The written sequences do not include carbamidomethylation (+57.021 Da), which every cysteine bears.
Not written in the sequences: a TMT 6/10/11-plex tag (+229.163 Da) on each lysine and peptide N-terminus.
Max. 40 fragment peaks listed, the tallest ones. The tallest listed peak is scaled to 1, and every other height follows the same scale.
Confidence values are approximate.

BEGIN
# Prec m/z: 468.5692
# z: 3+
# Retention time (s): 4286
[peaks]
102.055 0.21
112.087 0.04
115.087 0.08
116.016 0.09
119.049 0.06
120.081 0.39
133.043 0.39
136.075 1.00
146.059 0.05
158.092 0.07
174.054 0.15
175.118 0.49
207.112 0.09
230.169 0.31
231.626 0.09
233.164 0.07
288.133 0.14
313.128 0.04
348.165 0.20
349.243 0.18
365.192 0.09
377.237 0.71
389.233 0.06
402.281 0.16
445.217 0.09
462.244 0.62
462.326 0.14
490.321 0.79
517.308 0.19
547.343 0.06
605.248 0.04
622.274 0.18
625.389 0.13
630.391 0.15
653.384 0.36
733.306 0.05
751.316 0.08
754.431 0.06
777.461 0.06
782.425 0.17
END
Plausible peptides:
1. FLYECPW(kyn)R (very likely, 90%)
Mass error: -3.5 ppm
Bond coverage: 7 of 7
Neutral mass: 1402.686 Da
Order not fixed by the main ion series: none
Ions assigned: 136.075 = imm Y, 490.321 = b2, 377.237 = b1, 462.244 = y3, 175.118 = y1, 133.043 = imm C(cam), 120.081 = imm F, 653.384 = b3, 230.169 = whole tag, 102.055 = imm E, 348.165 = y2-NH3, 622.274 = y4, 349.243 = a1, 782.425 = b4, 462.326 = a2, 288.133 = int PW(kyn), 625.389 = a3, 231.626 = y3(2+), 445.217 = y3-NH3, 365.192 = y2, 751.316 = y5, 158.092 = y1-NH3, 754.431 = a4, 733.306 = y5-H2O, 605.248 = y4-NH3, 112.087 = imm R-NH3

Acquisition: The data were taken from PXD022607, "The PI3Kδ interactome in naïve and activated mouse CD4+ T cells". The analysed material came from Mus musculus. Peptides were generated by digestion with trypsin. MS instrument: Q Exactive Plus | fragmentation: HCD.